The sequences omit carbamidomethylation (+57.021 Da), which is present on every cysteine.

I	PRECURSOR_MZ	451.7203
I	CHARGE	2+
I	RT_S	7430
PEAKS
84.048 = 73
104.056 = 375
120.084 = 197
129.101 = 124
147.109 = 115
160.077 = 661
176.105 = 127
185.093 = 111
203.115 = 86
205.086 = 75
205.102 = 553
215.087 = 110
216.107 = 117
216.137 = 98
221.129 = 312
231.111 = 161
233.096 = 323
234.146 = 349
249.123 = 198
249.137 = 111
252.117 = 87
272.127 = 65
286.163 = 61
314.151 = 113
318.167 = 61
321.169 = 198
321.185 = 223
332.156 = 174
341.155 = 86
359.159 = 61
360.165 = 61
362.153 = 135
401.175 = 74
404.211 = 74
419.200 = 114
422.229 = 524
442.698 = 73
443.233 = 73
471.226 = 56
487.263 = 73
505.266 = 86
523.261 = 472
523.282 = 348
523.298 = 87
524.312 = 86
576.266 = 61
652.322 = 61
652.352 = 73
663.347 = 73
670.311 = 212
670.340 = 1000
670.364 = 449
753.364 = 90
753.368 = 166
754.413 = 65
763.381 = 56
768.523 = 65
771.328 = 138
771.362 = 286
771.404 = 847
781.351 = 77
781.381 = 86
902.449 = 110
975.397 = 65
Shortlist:
1. MTFTTSSK (0.99)
PTMs: none | Chemical formula: C38H63N9O14S | Calculated monoisotopic mass: 901.4215 Da | Error: +5.0 ppm | Cleavages seen: 7 of 7
Identified fragments:
a1 104.056
y1-H2O 129.101
y1 147.109
a2 205.102
b2-H2O 215.087
y2-H2O 216.137
int TF-CO 221.129
int TF-H2O 231.111
b2 233.096
y2 234.146
int TF 249.123
y3 321.169
b3-H2O 362.153
y4-H2O 404.211
y4 422.229
parent-H2O++ 442.698
y5-H2O 505.266
y5 523.282
y6-H2O 652.322
y6 670.340
y7-H2O 753.368
y7 771.404

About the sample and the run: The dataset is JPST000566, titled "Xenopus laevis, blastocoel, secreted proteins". This sample is of Xenopus laevis origin. The proteins underwent trypsin digestion.